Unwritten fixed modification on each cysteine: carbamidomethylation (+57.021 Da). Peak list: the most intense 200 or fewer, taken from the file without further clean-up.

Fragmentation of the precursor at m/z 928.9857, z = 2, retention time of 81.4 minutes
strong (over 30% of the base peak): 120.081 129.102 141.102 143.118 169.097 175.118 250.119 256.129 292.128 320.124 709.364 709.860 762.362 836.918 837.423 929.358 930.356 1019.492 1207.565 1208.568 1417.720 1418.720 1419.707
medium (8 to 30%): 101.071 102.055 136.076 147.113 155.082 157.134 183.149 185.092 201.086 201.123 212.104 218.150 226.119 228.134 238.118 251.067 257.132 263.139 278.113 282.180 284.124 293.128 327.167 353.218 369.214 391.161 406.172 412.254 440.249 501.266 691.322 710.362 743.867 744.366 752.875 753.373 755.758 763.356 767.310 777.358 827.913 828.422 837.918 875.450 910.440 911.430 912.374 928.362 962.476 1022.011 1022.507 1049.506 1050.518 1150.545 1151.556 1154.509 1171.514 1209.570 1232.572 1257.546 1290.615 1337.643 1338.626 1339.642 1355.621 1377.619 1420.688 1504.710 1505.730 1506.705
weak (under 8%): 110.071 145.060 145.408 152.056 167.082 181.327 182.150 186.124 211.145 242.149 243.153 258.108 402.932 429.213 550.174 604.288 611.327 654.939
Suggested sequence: ALPASPLGTSSIASEAGEAK (near certain)
Formula: C79H133N21O30
Theoretical neutral mass: 1855.9527 Da
Intensity explained: 47%
Taxon: Chlorella vulgaris
Precursor neutral mass: 1855.957 Da
Annotated peaks: int PAS (256.129) | y15 (1417.720) | y18²⁺ (836.918) | y15 iso1 (1418.720) | y13 (1207.565) | y15²⁺ iso1 (709.860) | y18²⁺ iso1 (837.423) | y1-H2O (129.102) | y13 iso1 (1208.568) | y8 (762.362) | y15²⁺ (709.364) | y2 (218.150) | y11 (1049.506) | y1 (147.113) | int PAS-H2O (238.118) | y18²⁺ iso2 (837.918) | y12 (1150.545) | y16-H2O²⁺ (743.867) | b5 (440.249) | y15²⁺ iso2 (710.362) | a2 (157.134) | y16-H2O²⁺ iso1 (744.366) | y18-H2O²⁺ iso1 (828.422) | y18-H2O²⁺ (827.913) | y16²⁺ iso1 (753.373) | y16²⁺ (752.875) | int PAS iso1 (257.132) | y7 (691.322) | b3 (282.180) | b4 (353.218) | y13 iso2 (1209.570) | a5 (412.254) | y11 iso1 (1050.518) | y9 (875.450) | y10 (962.476) | Imm-E (102.055) | int LPAS (369.214) | y2-NH3 (201.123) | y12 iso1 (1151.556) | y6 (604.288) | int EAG (258.108)

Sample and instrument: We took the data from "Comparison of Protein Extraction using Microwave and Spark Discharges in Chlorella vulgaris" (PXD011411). Material from Chlorella vulgaris was analysed. Sample conditions: material: whole cells; treatment: spark discharge; extract: pellet; time: directly processed. Digestion: trypsin. Instrument = Q Exactive; fragmentation = HCD.